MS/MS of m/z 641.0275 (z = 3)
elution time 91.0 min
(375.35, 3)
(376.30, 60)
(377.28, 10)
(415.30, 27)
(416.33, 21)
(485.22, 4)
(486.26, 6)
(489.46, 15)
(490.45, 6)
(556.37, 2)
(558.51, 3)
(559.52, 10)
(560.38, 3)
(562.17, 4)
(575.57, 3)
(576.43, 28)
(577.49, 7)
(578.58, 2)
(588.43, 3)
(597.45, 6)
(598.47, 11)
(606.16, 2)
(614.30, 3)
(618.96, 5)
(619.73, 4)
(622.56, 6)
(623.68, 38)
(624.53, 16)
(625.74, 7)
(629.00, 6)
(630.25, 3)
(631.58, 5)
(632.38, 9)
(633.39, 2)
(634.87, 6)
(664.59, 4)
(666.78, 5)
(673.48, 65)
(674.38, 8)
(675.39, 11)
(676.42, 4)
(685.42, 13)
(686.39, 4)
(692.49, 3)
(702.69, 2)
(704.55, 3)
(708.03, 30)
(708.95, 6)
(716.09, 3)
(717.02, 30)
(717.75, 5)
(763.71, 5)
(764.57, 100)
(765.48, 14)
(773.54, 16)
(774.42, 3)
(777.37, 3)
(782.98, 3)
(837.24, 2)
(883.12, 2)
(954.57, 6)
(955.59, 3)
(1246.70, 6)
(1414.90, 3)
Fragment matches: 764.57 [b12-H2O++ or b5-H2O], 673.48 [b10++], 376.30 [y1], 623.68 [b9++], 708.03 [b11-H2O++], 717.02 [b11++], 576.43 [y3], 773.54 [b12++], 489.46 [y2], 685.42 [b4], 675.39 [y4], 377.28 [y1 13C], 559.52 [b8++], 577.49 [y3 13C], 954.57 [b7], 1246.70 [b9], 490.45 [y2 13C], 618.96 [y9++], 676.42 [y4 13C], 686.39 [b4 13C], 955.59 [b7 13C], 556.37 [b3]
Rank 1: [+229.1629]-VVQEPGDYEVSIK[+229.1629]
Probability correct: 0.99
Mods: a TMT 6/10/11-plex tag on the N-terminus and a TMT 6/10/11-plex tag on K13 | Precursor mass error: -0.2 ppm | Explained intensity: 66% | Cleavages seen: 8 of 12 | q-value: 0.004 | Source protein: Filamin-C (FLNC, Q14315) | Protein positions: 2374-2386 | Precursor neutral mass: 1920.061 Da

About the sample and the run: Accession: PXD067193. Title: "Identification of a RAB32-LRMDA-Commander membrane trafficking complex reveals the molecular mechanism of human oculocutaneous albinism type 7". The sample was sourced from Homo sapiens. GFP-trap pulldowns from stably transduced cells; on-bead reduction, alkylation, trypsin digestion; TMT 10plex/TMTpro16 labelling, pooling, high-pH RP fractionation; nano-LC Orbitrap Fusion SPS-MS3 data-dependent acquisition; Proteome Discoverer quantification. Recorded for this sample: material: GFP-trap pulldown from cultured cells; treatment: GFP-trap pull-down; method: TMT 10plex, high-pH fractionated, SPS-MS3, Proteome Discoverer result file. Digestion of the proteins employed trypsin. The peptide ions were fragmented by CID. Fragment tolerance: 0.5 m/z.